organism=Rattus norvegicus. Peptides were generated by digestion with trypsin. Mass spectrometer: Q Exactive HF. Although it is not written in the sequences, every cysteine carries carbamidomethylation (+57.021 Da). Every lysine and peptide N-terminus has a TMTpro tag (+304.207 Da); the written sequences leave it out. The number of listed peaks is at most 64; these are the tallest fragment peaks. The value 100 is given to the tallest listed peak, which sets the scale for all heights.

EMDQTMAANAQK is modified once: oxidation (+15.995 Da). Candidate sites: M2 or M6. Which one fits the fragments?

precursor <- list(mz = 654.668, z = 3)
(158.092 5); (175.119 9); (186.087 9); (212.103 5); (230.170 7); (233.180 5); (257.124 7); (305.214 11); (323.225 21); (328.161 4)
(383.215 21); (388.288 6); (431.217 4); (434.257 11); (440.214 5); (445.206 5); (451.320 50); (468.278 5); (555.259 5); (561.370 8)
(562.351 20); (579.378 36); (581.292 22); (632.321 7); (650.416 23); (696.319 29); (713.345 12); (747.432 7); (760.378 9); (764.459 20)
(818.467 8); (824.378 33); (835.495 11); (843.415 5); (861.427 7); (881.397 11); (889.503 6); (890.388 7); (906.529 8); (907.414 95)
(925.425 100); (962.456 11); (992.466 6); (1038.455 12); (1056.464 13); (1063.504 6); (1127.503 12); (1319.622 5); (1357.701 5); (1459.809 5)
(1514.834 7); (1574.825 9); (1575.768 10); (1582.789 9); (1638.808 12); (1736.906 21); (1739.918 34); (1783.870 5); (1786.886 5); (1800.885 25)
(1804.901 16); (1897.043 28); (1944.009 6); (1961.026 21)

The signal assigned to b3 at 696.319, b4 at 824.378 and b5 at 925.425 is compatible with M2 and not with M6. Modification site M2, peptide EM[+15.9949]DQTMAANAQK.

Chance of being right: 0.99
Fragment assignments:
158.092 int. AN-CO
186.087 int. AN
257.124 int. AAN
305.214 tag ion
328.161 int. AANA
434.257 b1
451.320 y1
561.370 y2-H2O
562.351 y2-NH3
579.378 y2
581.292 b2
632.321 b3-CH4SO
650.416 y3
696.319 b3
747.432 y4-NH3
760.378 b4-CH4SO
764.459 y4
818.467 y5-NH3
824.378 b4
835.495 y5
861.427 b5-CH4SO
889.503 y6-NH3
906.529 y6
907.414 b5-H2O
925.425 b5
992.466 b6-CH4SO
1038.455 b6-H2O
1056.464 b6
1063.504 b7-CH4SO
1127.503 b7
1319.622 b10-CH4SO